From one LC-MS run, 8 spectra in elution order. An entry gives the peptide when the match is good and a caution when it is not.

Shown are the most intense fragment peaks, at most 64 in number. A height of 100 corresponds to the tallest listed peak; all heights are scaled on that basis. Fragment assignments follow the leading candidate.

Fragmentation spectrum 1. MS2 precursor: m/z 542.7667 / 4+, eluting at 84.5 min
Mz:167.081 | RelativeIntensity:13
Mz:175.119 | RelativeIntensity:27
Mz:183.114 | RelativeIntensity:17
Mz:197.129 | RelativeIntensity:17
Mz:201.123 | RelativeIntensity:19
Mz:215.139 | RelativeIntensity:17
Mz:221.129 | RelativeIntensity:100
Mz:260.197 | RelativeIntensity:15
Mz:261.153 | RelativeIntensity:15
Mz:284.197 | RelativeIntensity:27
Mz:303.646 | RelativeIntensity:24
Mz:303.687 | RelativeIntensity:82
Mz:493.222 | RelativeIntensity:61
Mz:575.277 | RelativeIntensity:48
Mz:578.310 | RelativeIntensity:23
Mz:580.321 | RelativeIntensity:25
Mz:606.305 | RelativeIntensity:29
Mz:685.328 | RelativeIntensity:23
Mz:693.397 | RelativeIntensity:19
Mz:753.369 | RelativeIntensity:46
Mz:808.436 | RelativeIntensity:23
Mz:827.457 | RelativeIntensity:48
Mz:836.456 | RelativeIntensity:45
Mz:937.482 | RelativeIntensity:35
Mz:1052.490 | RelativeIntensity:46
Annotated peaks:
175.119	y(1)
580.321	y(4)
693.397	y(5)
808.436	y(6)
937.482	y(7)
1052.490	y(8)
575.277	y(9)^2
493.222	b(4)-18
606.305	b(5)-18
753.369	b(6)-18
215.139	a(2)
Assignment: EIMHLFFTPDEDLYNKR
Certainty: 90%
Not ruled out: n/a
Neutral mass: 2167.038 Da

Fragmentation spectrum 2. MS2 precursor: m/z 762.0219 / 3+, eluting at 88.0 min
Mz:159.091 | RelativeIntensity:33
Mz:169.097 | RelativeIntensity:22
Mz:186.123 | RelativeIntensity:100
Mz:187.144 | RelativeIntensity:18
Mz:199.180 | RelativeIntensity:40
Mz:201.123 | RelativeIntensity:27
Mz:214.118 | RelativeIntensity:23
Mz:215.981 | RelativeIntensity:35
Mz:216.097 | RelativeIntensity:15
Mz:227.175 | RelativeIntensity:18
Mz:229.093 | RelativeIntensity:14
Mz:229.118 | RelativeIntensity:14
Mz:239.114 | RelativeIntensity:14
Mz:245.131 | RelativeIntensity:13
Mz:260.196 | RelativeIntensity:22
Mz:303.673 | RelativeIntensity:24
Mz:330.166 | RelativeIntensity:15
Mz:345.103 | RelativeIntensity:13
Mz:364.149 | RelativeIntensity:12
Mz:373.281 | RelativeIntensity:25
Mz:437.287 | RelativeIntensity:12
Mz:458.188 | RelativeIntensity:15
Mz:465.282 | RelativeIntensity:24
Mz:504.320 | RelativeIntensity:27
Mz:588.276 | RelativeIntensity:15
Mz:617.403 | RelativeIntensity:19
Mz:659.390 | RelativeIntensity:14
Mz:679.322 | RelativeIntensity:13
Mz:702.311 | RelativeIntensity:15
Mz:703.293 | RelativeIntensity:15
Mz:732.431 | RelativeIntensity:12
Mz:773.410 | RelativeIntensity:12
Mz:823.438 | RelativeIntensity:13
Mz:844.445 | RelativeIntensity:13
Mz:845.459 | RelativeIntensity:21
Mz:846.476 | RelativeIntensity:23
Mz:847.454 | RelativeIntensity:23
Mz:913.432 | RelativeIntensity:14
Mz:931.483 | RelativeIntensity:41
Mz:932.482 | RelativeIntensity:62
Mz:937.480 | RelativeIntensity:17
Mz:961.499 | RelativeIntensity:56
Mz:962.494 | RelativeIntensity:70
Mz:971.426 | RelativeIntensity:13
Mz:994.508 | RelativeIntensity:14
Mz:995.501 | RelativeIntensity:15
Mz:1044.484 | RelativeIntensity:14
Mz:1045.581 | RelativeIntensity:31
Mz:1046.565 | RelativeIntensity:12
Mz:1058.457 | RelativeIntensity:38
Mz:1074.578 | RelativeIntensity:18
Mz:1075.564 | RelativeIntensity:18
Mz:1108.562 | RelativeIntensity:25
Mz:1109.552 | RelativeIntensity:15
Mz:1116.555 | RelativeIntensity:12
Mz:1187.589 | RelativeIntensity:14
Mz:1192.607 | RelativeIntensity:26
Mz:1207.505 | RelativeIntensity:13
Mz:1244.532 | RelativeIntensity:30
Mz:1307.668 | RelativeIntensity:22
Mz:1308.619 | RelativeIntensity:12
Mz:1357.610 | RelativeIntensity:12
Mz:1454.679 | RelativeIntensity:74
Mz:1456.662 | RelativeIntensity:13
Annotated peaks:
679.322	y(5)
971.426	y(7)
1058.457	y(8)
1244.532	y(9)
1357.610	y(10)
1454.679	y(11)
214.118	b(2)
186.123	a(2)
159.091	imm W
Assignment: NVTTNNWPLWSYEHMYTK
Certainty: 90%
Not ruled out: n/a
Neutral mass: 2283.044 Da

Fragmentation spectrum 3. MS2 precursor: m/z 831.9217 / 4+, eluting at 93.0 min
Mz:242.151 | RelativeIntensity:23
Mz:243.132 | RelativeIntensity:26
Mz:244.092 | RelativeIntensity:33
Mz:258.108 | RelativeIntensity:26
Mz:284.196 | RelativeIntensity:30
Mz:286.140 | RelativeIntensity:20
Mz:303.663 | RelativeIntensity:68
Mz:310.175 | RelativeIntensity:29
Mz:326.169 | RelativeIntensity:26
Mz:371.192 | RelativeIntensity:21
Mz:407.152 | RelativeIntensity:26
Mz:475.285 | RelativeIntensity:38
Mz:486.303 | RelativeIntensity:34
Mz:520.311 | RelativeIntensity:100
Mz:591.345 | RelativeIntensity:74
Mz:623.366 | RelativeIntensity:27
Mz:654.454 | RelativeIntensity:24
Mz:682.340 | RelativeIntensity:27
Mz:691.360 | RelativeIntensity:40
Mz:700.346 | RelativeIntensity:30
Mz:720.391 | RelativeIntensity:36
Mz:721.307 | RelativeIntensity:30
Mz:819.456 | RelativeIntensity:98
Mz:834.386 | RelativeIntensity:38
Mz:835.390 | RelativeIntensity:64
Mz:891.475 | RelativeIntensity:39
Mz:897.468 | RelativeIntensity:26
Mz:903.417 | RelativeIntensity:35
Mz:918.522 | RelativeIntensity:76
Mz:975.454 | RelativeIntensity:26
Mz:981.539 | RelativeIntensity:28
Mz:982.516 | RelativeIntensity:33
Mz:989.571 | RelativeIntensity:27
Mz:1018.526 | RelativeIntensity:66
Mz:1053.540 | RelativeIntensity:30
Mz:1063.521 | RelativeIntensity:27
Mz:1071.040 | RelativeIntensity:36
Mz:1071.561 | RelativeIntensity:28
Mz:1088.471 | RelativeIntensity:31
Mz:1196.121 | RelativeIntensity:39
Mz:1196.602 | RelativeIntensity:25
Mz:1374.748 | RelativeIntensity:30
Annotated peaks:
475.285	y(4)
691.360	y(6)
891.475	y(8)
1063.521	y(10)
897.468	y(17)^2
982.516	y(19)^2
1053.540	y(21)^2
1196.121	y(24)^2
258.108	b(2)
371.192	b(3)
700.346	b(6)
682.340	b(6)-18
242.151	int. AAV
244.092	int. AGD
286.140	int. GDI
407.152	int. YAGD
Assignment: QEIETVYAGDIAAAVGLKETTTGDSLTDEKAK
Certainty: 90%
Not ruled out: n/a
Neutral mass: 3323.658 Da

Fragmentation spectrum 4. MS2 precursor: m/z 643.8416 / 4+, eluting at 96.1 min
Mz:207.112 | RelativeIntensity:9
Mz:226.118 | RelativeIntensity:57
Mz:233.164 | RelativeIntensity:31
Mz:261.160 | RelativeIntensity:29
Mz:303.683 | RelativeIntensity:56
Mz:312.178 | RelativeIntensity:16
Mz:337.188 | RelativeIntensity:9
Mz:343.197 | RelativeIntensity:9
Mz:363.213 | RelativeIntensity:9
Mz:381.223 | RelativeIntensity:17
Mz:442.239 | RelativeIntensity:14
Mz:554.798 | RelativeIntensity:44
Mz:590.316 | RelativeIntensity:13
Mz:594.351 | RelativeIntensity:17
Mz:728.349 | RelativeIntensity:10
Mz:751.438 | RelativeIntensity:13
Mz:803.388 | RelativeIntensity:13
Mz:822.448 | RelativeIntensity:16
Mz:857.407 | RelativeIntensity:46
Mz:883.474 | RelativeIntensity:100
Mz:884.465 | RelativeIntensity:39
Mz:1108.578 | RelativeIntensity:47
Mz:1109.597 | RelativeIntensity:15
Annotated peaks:
381.223	y(3)
883.474	y(7)
442.239	y(7)^2
1108.578	y(9)
554.798	y(9)^2
590.316	y(10)^2
363.213	y(3)-18
343.197	int. TGLA
Assignment: FQSEWTGLAIFLAPQPNYKPHK
Certainty: 60%
Not ruled out: n/a
Neutral mass: 2571.337 Da

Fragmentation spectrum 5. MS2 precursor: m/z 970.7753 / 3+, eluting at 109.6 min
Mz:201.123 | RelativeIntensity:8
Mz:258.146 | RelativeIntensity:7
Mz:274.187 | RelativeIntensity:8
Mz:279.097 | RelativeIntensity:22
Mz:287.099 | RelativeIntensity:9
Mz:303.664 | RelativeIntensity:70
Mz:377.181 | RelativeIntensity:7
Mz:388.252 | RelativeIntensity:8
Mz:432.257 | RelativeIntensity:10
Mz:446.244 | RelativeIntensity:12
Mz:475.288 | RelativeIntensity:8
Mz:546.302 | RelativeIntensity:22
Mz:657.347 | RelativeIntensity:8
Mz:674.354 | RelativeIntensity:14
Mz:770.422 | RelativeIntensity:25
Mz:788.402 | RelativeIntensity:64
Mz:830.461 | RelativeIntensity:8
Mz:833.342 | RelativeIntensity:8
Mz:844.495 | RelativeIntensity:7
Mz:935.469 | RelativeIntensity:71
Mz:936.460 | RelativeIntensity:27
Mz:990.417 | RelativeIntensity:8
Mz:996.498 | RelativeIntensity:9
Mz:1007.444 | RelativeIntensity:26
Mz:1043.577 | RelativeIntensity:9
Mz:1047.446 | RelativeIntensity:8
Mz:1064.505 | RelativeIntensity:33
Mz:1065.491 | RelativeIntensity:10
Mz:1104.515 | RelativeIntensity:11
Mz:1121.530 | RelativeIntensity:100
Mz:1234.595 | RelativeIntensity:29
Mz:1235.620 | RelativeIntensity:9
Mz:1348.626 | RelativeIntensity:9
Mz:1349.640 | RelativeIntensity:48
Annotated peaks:
274.187	y(2)
432.257	y(4)
546.302	y(5)
674.354	y(6)
788.402	y(7)
935.469	y(8)
1064.505	y(9)
1121.530	y(10)
1234.595	y(11)
1349.640	y(12)
1007.444	b(11)
1104.515	y(10)-17
833.342	b(9)-18
990.417	b(11)-17
201.123	int. TV
258.146	int. GTV
279.097	int. YD
377.181	int. VGYG
Assignment: GTGSNDVGYGVYDLYDLGEFNQNGTVR
Certainty: 90%
Not ruled out: n/a
Neutral mass: 2909.304 Da
Apparently also in the isolation window: MKVNILMSTYNGQEFIAQQIQSIQK [z=3] - y(3) 388.252, y(4) 475.288, b(7) 830.461, y(9) 1043.577

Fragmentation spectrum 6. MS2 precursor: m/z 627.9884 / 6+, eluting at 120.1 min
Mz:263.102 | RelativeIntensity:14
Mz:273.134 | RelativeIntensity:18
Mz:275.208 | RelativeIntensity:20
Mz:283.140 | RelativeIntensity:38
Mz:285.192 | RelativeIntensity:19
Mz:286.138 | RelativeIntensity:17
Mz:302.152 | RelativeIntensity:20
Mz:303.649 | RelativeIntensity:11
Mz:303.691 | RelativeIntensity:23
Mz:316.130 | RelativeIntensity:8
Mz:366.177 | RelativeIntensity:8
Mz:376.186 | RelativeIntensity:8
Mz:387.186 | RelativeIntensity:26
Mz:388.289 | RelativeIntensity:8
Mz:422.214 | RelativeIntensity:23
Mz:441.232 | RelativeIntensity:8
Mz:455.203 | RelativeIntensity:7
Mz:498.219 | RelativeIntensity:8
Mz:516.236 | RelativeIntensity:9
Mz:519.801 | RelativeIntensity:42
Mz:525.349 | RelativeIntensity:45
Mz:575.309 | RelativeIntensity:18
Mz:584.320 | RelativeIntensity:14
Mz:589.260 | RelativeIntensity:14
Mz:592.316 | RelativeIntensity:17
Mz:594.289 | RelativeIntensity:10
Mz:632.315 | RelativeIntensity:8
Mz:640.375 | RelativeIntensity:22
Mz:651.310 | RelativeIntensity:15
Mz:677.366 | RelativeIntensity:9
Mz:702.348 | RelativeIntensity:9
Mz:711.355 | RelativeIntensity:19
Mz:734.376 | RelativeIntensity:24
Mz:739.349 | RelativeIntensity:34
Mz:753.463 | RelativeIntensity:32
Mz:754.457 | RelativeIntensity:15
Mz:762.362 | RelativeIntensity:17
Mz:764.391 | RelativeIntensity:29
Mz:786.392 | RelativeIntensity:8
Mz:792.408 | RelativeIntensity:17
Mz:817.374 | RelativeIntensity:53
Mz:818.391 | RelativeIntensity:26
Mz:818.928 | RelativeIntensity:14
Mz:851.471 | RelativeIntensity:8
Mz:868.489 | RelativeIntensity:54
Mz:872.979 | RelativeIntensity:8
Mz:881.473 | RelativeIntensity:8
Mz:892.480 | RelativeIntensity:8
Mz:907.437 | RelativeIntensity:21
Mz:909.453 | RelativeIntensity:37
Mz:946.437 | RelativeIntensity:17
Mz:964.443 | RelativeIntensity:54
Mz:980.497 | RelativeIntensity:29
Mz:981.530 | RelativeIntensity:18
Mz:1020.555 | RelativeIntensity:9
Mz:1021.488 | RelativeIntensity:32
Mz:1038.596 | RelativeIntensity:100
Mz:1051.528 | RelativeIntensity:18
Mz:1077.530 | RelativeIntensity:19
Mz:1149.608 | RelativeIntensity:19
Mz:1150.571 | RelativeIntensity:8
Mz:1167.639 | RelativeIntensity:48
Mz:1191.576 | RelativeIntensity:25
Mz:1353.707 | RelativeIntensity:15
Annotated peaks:
275.208	y(2)
388.289	y(3)
525.349	y(4)
640.375	y(5)
753.463	y(6)
868.489	y(7)
1038.596	y(9)
519.801	y(9)^2
1167.639	y(10)
584.320	y(10)^2
1353.707	y(11)
677.366	y(11)^2
734.376	y(12)^2
302.152	b(3)
589.260	b(6)
702.348	b(7)
817.374	b(8)
964.443	b(9)
1077.530	b(10)
851.471	y(7)-17
1149.608	y(10)-18
575.309	y(10)-18^2
1150.571	y(20)-17^2
946.437	b(9)-18
263.102	int. DF
283.140	int. PAN
286.138	int. GID
316.130	int. WE
366.177	int. LDH
376.186	int. IDF
387.186	int. VETG
422.214	int. GNIH
455.203	int. HGPY
Assignment: AMVETGIDFLAAGIGNIHGPYPANWEGLDLDHLKK
Certainty: 90%
Not ruled out: n/a
Neutral mass: 3761.887 Da

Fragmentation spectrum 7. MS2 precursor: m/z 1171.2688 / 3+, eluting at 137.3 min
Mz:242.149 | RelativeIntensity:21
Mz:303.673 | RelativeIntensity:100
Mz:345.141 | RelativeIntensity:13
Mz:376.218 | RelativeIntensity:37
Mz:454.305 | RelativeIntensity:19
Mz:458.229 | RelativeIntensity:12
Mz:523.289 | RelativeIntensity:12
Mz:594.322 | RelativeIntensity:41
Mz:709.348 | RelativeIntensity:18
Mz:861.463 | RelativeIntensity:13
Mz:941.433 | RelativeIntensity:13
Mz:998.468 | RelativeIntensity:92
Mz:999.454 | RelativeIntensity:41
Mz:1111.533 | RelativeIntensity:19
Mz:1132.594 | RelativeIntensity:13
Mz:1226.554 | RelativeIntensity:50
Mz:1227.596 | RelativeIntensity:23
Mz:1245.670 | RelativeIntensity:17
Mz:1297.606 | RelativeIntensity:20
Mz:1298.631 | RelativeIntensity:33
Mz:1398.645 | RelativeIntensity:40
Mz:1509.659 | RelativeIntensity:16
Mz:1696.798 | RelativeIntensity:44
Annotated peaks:
376.218	y(3)
523.289	y(4)
594.322	y(5)
709.348	y(6)
941.433	y(8)
998.468	y(9)
1111.533	y(10)
1226.554	y(11)
1297.606	y(12)
1398.645	y(13)
1696.798	y(16)
1132.594	b(10)
1245.670	b(11)
1509.659	y(14)-17
242.149	int. QL
345.141	int. SEQ
Assignment: LTNDTALKQFLSEQLLGLQTADIGTMDAFTQK
Certainty: 90%
Not ruled out: n/a
Neutral mass: 3510.785 Da

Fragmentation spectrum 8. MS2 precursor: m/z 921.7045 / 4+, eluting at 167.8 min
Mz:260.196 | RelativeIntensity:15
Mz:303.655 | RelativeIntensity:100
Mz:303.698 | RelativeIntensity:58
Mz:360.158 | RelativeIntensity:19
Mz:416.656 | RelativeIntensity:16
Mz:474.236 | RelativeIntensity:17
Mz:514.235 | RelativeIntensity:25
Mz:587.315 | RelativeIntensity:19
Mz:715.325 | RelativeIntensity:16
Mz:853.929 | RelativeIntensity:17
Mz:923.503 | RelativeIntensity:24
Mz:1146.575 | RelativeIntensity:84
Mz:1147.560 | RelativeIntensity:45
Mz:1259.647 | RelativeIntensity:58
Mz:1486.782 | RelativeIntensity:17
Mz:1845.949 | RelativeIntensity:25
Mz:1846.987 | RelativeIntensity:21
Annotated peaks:
260.196	y(2)
1146.575	y(10)
1259.647	y(11)
1486.782	y(13)
1845.949	y(16)
360.158	b(3)
514.235	b(5)-18
474.236	int. PVYN
587.315	int. PVYNI
Assignment: DMIATIENFAQEQAEFPVYNILGEIHTYGELK
Certainty: 60%
Not ruled out: n/a
Neutral mass: 3682.789 Da

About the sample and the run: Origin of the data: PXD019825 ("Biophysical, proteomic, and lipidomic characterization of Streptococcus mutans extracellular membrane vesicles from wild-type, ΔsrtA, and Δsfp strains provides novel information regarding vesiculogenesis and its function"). Source organism: Streptococcus mutans serotype C. Recorded for this sample: material: cytoplasmic membrane; medium: Terleckyj defined medium; genotype: wild type. Proteins were proteolysed with trypsin. Spectra from Q Exactive HF.